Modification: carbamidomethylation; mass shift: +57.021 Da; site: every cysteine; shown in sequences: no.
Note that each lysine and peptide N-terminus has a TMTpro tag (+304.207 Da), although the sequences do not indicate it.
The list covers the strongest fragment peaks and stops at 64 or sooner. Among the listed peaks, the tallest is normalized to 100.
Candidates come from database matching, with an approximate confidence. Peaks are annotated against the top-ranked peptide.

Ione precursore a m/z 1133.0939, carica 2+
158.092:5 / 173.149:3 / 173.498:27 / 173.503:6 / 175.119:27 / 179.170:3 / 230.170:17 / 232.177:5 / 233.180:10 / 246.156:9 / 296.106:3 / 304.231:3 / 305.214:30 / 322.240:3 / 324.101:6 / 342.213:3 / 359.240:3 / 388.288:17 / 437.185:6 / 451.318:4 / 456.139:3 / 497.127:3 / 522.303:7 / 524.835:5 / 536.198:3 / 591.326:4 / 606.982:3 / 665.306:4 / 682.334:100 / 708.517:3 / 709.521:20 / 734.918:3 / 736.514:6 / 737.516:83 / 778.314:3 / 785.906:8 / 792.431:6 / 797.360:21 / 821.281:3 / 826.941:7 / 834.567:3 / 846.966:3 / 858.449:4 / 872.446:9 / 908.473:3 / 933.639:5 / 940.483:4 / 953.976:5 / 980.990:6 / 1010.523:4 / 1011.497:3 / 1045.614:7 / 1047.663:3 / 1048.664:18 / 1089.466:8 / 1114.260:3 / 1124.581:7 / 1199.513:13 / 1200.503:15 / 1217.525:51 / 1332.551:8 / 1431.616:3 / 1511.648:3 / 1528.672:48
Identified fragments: y5 682.334, b1 737.516, y9 1217.525, y12 1528.672, cleaved tag 305.214, y1 175.119, y6 797.360, a1 709.521, b4 1048.664, y9-NH3 1200.503, y9-H2O 1199.513, y2 246.156, b9²⁺ 872.446, y10 1332.551, y8 1089.466, precursor-NH3²⁺ 1124.581, y4 522.303, int. CY 324.101, int. CYL 437.185, b8²⁺ 792.431, b10²⁺ 953.976, y1-NH3 158.092, b3 933.639, b11²⁺ 1010.523, y5-NH3 665.306, b7²⁺ 734.918, y3 359.240, y11 1431.616, int. CY-CO 296.106, int. DQYE 536.198, y12-NH3 1511.648, b2 834.567, y3-NH3 342.213
Best hit: KPVDQYEDCYLAR
Posterior probability: 99%
PTMs: only the fixed ones | Elemental formula: C88[13C]14H159N21[15N]4O30S | Calculated mass: 2264.1756 Da | Backbone bonds with an ion: 11 of 12 | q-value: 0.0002

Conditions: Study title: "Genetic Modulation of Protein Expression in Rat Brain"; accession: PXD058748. Taxonomy: Rattus norvegicus. Conditions of this sample: material: whole brain. The proteins underwent trypsin digestion. How were the spectra acquired? On Orbitrap Fusion, using HCD.